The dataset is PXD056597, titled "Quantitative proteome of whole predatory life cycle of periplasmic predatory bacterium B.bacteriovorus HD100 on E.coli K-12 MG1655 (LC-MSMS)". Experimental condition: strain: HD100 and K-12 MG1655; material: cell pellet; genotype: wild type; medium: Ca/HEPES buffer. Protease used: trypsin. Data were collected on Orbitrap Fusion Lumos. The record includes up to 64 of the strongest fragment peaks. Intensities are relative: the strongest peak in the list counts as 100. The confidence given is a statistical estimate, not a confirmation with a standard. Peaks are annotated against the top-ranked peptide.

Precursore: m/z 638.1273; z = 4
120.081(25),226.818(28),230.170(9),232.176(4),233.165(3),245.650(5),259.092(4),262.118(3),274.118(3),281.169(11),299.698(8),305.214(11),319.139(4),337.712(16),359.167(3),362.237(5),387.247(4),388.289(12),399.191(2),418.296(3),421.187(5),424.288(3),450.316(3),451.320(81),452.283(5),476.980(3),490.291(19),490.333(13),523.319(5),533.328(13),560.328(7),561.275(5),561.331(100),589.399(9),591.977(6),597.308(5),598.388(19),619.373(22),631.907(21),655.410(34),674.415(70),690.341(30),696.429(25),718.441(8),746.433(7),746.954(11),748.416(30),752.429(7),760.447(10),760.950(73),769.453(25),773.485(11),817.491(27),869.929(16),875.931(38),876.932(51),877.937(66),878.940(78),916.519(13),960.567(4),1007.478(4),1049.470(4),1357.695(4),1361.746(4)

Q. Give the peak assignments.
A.
  120.08 imm F
  259.09 int EE
  262.12 int FN
  299.70 y(2)(2+)
  305.21 cleaved tag
  319.14 int FNG
  362.24 b(1)
  451.32 y(1)
  490.29 b(2)
  490.33 int GK[TMTpro]
  561.33 b(3)
  589.40 int VGK[TMTpro]
  598.39 y(2)
  619.37 int GK[TMTpro]E
  631.91 b(7)(2+)
  655.41 y(3)
  674.42 b(4)
  696.43 b(8)(2+)
  718.44 int VGK[TMTpro]E
  748.42 int GK[TMTpro]EE
  752.43 y(4)-NH3
  760.95 b(9)(2+)
  769.45 y(4)
  773.49 b(5)
  817.49 b(10)(2+)
  916.52 y(5)

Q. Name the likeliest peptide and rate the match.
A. [TMTpro]-GQALVGK[TMTpro]EEIFNGFK[TMTpro]
Confidence: 0.99